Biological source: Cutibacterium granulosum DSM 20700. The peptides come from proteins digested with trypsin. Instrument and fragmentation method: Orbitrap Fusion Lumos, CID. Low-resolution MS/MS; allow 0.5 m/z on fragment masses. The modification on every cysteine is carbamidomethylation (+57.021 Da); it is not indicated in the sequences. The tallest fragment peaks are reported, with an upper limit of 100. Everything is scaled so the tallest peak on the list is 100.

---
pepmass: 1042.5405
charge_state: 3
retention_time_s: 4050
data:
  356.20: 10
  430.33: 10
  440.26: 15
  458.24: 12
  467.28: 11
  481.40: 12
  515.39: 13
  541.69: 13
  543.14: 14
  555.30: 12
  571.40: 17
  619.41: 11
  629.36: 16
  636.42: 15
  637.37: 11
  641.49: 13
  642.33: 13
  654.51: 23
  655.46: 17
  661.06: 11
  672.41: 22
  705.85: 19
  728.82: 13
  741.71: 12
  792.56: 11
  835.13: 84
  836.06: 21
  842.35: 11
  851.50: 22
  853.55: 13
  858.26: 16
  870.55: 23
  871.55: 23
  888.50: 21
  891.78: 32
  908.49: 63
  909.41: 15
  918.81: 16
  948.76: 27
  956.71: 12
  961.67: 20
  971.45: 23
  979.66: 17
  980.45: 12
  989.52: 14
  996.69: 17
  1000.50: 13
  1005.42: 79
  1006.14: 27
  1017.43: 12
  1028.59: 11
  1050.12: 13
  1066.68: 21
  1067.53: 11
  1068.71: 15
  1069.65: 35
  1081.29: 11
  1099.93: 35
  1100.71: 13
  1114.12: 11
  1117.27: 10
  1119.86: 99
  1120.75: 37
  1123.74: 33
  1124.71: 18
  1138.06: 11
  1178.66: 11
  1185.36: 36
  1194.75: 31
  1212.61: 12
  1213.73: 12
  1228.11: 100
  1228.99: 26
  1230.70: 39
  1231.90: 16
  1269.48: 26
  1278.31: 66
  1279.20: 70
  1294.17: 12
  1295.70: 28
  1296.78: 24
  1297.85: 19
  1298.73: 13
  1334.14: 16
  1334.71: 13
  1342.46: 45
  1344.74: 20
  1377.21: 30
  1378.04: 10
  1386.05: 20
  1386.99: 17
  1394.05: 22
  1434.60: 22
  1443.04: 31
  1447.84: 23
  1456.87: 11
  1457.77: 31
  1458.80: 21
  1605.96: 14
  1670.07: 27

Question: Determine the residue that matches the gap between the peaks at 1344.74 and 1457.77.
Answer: The spacing of 113.03 matches leucine or isoleucine (L/I), whose residue mass is 113.08.

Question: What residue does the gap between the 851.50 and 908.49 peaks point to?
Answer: The gap equals 56.99 and corresponds to glycine (G), which has a residue mass of 57.02.

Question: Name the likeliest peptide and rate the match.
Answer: IELSQTSETQINLPYITAGSAGPLHLDEK
Match confidence: firm

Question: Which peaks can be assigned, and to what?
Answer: b3+ 356.20; b5+ 571.40; y5+ 641.49; b6+ 672.41; y16++ 835.13; y7+ 851.50; b8+ 888.50; y17++ 891.78; y8+ 908.49; y8+ 13C 909.41; y18++ 948.76; y9+ 979.66; b9+ 989.52; y19++ 1005.42; y10+ 1066.68; y10+ 13C 1067.53; y21++ 1119.86; y11+ 1123.74; y11+ 13C 1124.71; b22++ 1138.06; y12+ 1194.75; y23++ 1228.11; b11+ 1230.70; b11+ 13C 1231.90; y24++ 1278.31; y13+ 1295.70; y13+ 13C 1296.78; y25++ 1342.46; b12+ 1344.74; y26++ 1386.05; b13+ 1457.77; b13+ 13C 1458.80